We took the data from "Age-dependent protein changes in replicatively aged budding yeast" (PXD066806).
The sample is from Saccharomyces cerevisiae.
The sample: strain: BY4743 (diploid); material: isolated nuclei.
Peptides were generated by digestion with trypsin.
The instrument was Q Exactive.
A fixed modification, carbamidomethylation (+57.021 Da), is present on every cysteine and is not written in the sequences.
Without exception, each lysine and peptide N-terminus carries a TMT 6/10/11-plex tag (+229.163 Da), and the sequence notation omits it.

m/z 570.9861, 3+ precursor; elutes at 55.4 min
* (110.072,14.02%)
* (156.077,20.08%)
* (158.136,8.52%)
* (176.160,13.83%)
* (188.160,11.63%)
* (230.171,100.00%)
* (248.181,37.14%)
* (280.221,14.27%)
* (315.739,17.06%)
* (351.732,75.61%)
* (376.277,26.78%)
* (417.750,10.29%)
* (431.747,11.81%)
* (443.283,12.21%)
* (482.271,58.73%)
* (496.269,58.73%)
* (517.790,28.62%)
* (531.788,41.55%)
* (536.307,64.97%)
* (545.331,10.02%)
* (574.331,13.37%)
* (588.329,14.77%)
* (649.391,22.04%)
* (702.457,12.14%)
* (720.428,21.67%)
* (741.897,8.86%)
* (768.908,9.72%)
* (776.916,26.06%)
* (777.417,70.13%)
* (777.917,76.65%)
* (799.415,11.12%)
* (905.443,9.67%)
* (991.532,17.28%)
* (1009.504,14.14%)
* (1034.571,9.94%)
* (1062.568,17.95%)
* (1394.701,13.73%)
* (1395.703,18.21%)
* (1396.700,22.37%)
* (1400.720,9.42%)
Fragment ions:
- 376.277: y_1 +K
- 536.307: y_2 +C
- 649.391: y_3 +I
- 720.428: y_4 +A
- 1009.504: y_6 +CE
- 702.457: b_2 +KD
- 351.732: b_2++
- 431.747: b_3++ +C
- 991.532: b_4 +E
- 496.269: b_4++
- 1062.568: b_5 +A
- 531.788: b_5++
- 588.329: b_6++ +I
- 1034.571: a_5
- 230.171: whole tag
Rank 1: KDCEAICK (99%)
PTMs: only the fixed ones; Error: -2.8 ppm; Explained intensity: 48%; Backbone bonds with an ion: 6 of 7